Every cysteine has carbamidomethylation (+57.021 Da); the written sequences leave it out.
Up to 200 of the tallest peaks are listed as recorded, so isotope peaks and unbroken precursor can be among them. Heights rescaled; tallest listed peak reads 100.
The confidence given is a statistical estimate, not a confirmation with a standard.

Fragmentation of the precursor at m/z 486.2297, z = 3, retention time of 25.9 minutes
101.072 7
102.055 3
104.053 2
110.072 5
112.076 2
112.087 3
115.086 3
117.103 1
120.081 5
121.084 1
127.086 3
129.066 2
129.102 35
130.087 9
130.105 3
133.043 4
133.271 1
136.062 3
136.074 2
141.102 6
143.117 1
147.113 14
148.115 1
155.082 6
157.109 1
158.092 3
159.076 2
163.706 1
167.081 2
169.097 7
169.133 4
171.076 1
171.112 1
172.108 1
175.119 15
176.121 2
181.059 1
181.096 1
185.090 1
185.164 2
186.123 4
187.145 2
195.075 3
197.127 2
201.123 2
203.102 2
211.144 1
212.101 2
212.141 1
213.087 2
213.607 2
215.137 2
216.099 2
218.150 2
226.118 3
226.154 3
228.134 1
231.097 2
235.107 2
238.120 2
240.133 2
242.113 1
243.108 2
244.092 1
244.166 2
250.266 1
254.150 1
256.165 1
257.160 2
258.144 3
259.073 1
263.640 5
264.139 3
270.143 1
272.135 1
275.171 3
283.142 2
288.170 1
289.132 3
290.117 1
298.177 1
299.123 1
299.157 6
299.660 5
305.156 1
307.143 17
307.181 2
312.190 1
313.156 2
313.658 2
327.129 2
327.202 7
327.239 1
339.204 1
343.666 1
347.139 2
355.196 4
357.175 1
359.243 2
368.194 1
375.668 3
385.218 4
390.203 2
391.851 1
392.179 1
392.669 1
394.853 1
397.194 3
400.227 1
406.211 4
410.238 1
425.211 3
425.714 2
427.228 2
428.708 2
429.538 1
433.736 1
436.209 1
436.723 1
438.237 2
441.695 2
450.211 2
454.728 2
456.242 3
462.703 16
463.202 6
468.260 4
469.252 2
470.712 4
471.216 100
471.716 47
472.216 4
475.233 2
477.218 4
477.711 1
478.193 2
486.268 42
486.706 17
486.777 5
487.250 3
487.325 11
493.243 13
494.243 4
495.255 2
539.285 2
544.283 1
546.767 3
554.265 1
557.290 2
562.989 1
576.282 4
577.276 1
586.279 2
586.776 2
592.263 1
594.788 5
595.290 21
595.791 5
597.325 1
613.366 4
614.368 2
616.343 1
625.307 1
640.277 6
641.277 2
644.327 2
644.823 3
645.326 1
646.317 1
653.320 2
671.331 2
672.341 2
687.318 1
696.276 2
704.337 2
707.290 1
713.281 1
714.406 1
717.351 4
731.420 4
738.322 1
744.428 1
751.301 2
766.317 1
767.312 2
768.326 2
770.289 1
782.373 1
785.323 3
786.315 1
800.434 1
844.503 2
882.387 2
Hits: {"TGTLTTNQM[+15.9949]SVCK": 0.99}
PTMs: oxidation on M9; Error: -1.7 ppm; Bond coverage: 7 of 12; Source protein: Sarcoplasmic/endoplasmic reticulum calcium ATPase 1 (Atp2a1, Q8R429); Location: 353-365; Species: Mus musculus; Observed mass: 1455.667 Da; Residues whose order the peaks leave open: T1-G2, T3-T6, N7-Q8
Ions assigned: 129.10 (y1-H2O), 307.14 (y2), 147.11 (y1), 493.24 (y4), 130.09 (y1-NH3), 101.07 (Q immonium), 640.28 (y5), 494.24 (y4 isotope), 133.04 (C(cam) immonium), 406.21 (y3), 355.20 (b4-H2O), 576.28 (y5-CH4SO), 456.24 (b5-H2O), 375.67 (y6-H2O²⁺), 130.11 (y1-H2O isotope), 289.13 (y2-H2O), 671.33 (b7-H2O), 159.08 (b2), 475.23 (y4-H2O), 238.12 (y4-H2O²⁺), 441.70 (y7²⁺), 557.29 (b6-H2O), 882.39 (y7), 704.34 (y6-CH4SO), 641.28 (y5 isotope), 104.05 (M immonium), 242.11 (b3-H2O), 290.12 (y2-NH3), 148.12 (y1 isotope)

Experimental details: The origin of the sample is Mus musculus. Label-free quantitative proteomics of integral membrane fractions from brain and other organs of adult wild-type mice, used to compare the abundance of calcium transport systems (PMCA, NCX, SERCA) across tissues. There is one run per tissue. Sample details: genotype: wild type; material: skeletal muscle; extract: integral membrane fraction (carbonate-extracted); time: adult. Digest: trypsin.